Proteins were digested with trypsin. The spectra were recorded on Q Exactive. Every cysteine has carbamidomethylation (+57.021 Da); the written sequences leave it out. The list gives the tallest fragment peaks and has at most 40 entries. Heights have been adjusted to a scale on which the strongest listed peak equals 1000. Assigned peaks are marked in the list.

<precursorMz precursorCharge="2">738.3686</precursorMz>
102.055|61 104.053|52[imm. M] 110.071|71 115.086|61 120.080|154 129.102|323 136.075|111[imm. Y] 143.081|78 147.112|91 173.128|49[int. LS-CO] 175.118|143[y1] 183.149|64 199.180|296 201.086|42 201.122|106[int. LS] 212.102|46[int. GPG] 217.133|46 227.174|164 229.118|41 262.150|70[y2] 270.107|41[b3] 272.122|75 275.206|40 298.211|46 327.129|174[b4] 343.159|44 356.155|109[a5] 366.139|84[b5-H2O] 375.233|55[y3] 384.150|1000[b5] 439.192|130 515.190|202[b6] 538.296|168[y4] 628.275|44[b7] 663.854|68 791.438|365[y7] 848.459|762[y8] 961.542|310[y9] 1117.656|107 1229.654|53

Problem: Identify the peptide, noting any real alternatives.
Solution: {"(pyro)-QSAGGMLGPGVYLSR": 0.99}